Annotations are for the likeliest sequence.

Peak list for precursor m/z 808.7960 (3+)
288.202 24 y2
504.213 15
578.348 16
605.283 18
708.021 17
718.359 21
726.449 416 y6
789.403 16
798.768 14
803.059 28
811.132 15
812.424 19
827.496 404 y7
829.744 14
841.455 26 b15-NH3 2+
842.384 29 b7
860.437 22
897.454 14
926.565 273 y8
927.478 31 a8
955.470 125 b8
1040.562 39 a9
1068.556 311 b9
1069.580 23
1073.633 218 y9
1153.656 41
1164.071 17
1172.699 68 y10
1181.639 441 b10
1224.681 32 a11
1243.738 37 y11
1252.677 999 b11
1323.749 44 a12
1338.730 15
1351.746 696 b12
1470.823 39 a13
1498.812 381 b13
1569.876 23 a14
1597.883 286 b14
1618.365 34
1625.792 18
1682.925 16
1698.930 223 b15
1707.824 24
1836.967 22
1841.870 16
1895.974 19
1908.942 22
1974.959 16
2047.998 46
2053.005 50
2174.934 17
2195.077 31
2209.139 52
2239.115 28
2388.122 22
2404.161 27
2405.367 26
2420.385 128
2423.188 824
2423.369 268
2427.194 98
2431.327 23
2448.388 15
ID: YEGRHQALLLAVFVTPLIDLR
Chance of being right: 99%
Modifications: none | Molecular formula: C113H182N30O29 | Calculated mass: 2423.3689 Da | Precursor mass error: -1.1 ppm | Intensity explained: 70% | Protein: DNA mismatch repair protein Msh2 (Msh2, P43247) | Position in protein: 424-444 | Protein's organism: Mus musculus

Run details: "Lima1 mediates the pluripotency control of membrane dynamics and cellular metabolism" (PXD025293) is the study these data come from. The sample is from Mus musculus. Proximity-biotinylated lysates (1 mg) digested with LysC/trypsin; biotinylated peptides enriched with anti-biotin antibody beads; C18 Stage tips; nanoElute C18 90 min gradient; timsTOF Pro positive mode PASEF. Conditions of this sample: treatment: proximity-dependent biotinylation of Lima1 interactors; extract: anti-biotin antibody enrichment of biotinylated peptides. The protein sample was treated with trypsin for digestion. Spectra were acquired on timsTOF Pro. These are deconvoluted peaks, so an ion of higher charge, the precursor included, can appear at its 1+ m/z.